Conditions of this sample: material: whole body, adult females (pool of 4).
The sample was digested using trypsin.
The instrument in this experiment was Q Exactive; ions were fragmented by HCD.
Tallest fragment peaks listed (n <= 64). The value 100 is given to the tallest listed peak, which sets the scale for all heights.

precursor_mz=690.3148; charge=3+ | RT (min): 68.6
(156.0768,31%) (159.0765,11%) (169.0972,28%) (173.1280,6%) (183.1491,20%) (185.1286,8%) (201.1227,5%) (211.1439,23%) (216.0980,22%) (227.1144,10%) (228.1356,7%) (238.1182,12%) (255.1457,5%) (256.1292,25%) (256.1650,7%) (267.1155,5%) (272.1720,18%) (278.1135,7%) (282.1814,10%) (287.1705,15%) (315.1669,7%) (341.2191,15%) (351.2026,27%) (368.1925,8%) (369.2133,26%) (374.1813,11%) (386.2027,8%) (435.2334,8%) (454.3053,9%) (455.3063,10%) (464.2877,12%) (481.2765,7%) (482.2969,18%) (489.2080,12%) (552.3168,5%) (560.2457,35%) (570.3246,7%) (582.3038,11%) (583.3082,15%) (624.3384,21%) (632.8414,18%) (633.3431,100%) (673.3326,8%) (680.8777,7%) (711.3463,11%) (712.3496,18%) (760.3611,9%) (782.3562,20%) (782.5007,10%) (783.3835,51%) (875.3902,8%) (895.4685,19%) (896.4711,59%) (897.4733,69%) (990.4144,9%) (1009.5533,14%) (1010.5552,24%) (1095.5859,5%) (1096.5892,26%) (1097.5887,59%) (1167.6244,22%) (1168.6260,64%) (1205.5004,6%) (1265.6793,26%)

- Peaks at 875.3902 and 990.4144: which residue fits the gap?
  The observed gap, 115.0242, agrees with the residue mass of aspartate (D), 115.0269.

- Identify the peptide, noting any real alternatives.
  SAGVALAMYNTDDSIADFAH
Assignment confidence: 0.99

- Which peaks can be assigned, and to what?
  156.0768 = y1 | 159.0765 = b2 | 216.0980 = b3 | 227.1144 = y2 | 287.1705 = a4 | 315.1669 = b4 | 368.1925 = b5-H2O | 374.1813 = y3 | 386.2027 = b5 | 481.2765 = b6-H2O | 489.2080 = y4 | 552.3168 = b7-H2O | 560.2457 = y5 | 570.3246 = b7 | 673.3326 = y6 | 760.3611 = y7 | 875.3902 = y8 | 990.4144 = y9 | 1205.5004 = y11

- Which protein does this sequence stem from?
  Isocitrate dehydrogenase [NADP] (PSYICH_LOCUS5210, A0A9P0CM69), residues 207 to 226.

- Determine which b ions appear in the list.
  b2, b3, b4, b5 and b7.

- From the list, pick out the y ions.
  y1, y2, y3, y4, y5, y6, y7, y8, y9 and y11.